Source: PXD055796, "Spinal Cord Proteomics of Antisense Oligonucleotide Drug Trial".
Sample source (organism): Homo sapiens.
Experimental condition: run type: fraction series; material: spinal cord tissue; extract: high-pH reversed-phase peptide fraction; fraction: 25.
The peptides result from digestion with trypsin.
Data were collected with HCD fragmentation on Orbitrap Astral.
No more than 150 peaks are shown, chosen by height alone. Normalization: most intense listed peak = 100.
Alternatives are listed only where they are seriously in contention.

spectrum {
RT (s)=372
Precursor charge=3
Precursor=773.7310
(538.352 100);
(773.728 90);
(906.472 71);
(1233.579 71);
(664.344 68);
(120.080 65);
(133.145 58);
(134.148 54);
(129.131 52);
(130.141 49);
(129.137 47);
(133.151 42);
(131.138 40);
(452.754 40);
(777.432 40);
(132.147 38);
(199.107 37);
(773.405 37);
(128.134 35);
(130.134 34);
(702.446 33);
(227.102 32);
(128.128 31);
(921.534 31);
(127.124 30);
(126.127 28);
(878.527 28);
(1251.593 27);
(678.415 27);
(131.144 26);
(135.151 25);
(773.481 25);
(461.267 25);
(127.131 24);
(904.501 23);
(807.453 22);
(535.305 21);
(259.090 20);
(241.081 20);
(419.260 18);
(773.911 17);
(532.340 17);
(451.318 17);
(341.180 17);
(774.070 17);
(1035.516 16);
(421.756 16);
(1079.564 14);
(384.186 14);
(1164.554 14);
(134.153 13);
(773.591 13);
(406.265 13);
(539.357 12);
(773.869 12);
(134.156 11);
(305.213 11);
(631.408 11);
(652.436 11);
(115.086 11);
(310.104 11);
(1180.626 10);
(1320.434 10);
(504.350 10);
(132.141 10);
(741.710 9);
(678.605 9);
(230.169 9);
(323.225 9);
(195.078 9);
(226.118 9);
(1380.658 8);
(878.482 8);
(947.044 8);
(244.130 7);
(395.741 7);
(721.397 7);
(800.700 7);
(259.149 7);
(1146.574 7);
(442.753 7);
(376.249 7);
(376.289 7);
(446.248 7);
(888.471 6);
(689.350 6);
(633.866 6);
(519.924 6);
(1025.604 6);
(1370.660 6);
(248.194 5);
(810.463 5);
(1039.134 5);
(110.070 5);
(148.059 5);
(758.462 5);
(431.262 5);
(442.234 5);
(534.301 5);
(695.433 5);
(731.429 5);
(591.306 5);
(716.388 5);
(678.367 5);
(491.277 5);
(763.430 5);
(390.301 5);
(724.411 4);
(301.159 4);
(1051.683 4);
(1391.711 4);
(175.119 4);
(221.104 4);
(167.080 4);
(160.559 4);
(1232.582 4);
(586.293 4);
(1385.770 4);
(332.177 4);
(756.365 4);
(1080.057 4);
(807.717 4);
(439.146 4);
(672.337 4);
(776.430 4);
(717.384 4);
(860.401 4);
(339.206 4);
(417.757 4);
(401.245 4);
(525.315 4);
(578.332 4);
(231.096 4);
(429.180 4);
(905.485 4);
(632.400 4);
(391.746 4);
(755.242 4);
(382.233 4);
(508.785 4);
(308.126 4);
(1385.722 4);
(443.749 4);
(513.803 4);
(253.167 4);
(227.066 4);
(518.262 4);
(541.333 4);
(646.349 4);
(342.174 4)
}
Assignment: (tmtpro)-TEELEEESFPER(cit)SK(tmtpro)
ID confidence: probable
Molecular formula: C88[13C]14H161N19[15N]4O37
Mass error: -2.7 ppm
Share of listed intensity explained: 68%
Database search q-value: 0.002
Protein match: Thyroid hormone receptor-associated protein 3 (THRAP3, Q9Y2W1)
Organism: Homo sapiens
Precursor neutral mass: 2318.171 Da
Ions assigned:
- y2, 538.352
- prec 3+, 773.728
- b5, 906.472
- b8-H2O, 1233.579
- b3, 664.344
- Imm-F, 120.080
- tag reporter, 133.145
- tag reporter, 134.148
- tag reporter, 129.131
- tag reporter, 130.141
- tag reporter, 129.137
- tag reporter, 133.151
- tag reporter, 131.138
- y5-NH3 2+, 452.754
- b4, 777.432
- tag reporter, 132.147
- internal-PE-CO, 199.107
- tag reporter, 128.134
- tag reporter, 130.134
- internal-PE, 227.102
- tag reporter, 128.128
- y5, 921.534
- tag reporter, 127.124
- tag reporter, 126.127
- b8, 1251.593
- y3-NH3, 678.415
- tag reporter, 131.144
- tag reporter, 135.151
- y5 2+, 461.267
- tag reporter, 127.131
- y5-NH3, 904.501
- y4-NH3, 807.453
- b2, 535.305
- internal-EE, 259.090
- internal-EE-H2O, 241.081
- y1, 451.318
- b6, 1035.516
- internal-PER(cit), 384.186
- b7, 1164.554
- tag reporter, 134.153
- b1, 406.265
- y2 isotope, 539.357
- tag reporter, 134.156
- tag ion, 305.213
- tag reporter, 132.141
- b9-H2O, 1380.658
- a5, 878.482
- b5-H2O, 888.471
- y3, 695.433
- internal-EE-CO, 231.096